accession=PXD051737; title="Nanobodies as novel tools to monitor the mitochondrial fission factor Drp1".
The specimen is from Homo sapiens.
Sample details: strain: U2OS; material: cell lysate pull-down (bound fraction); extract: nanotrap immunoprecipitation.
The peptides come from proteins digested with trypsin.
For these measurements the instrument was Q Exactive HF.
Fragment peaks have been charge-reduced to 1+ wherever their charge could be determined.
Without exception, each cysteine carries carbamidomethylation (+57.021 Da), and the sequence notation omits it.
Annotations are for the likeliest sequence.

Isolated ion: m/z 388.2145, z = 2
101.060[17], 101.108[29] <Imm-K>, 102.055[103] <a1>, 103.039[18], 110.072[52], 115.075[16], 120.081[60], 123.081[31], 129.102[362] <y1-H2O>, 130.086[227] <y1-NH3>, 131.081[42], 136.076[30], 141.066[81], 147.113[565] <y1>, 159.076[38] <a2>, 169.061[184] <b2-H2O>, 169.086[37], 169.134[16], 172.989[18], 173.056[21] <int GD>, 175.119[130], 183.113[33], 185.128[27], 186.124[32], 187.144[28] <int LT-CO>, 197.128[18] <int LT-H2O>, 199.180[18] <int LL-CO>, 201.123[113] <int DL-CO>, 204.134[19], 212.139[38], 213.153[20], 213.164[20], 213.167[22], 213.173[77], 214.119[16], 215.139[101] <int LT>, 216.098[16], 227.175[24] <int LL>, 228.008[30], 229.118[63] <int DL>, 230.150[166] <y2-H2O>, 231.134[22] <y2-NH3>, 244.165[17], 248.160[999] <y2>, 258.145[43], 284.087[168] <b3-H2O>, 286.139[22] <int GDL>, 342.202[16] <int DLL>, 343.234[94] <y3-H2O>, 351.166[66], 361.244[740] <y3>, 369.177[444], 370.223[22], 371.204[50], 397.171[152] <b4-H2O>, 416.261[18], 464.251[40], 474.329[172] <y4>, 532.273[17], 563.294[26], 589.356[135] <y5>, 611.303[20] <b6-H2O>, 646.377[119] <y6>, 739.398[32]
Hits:
1. EGDLLTK 99%
Molecular formula: C33H58N8O13 | Monoisotopic mass: 774.4123 Da | Precursor error: +2.7 ppm | Intensity explained: 74% | Cleavages seen: 6 of 6 | Precursor neutral mass: 774.414 Da | Order taken from the database: none